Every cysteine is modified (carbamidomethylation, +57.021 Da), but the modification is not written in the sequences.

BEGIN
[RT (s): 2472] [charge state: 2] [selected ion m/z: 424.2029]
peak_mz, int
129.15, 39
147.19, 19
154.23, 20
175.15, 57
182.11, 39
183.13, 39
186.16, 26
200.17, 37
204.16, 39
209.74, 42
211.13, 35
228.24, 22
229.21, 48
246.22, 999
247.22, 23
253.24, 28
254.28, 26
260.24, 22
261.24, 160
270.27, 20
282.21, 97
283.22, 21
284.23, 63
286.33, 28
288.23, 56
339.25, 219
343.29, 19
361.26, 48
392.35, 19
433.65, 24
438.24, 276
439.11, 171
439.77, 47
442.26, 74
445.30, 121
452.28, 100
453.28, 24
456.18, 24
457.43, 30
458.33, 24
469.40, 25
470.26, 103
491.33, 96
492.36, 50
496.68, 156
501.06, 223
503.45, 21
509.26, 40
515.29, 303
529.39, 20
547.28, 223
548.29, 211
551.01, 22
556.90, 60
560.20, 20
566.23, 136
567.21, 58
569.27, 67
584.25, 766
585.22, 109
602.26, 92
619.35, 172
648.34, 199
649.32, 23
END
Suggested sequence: QATWDAR
Confidence: good, 90%
Modifications: none
Molecular formula: C36H54N12O12
Calculated mass: 846.3984 Da
Mass error: -8.4 ppm
Bonds covered: 5 of 6
From protein: TIGR03545 family protein (Bd2946, Q6MJ40)
Residues: 207-213
Protein's organism: Bdellovibrio bacteriovorus
Ions assigned: {"175.15": "y1", "182.11": "b2-H2O", "183.13": "b2-NH3", "200.17": "b2", "246.22": "y2", "284.23": "b3-NH3", "361.26": "y3", "470.26": "b4-NH3", "547.28": "y4", "584.25": "b5-H2O", "602.26": "b5", "648.34": "y5", "649.32": "y5 13C"}

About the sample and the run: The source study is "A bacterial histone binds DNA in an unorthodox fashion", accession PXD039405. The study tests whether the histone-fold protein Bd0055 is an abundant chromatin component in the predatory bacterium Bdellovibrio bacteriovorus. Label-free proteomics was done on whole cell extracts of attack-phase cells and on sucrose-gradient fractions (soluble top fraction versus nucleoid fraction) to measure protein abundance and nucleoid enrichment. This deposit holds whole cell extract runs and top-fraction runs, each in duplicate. Experimental condition: organism: Bdellovibrio bacteriovorus; material: cells; extract: sucrose gradient top fraction (soluble cytosolic proteins); method: LTQ Orbitrap Velos, CID, 120 min stepped gradient. Proteins were subjected to digestion with trypsin. MS/MS fragmentation: CID. MS2 resolution: low (0.5 m/z tolerance).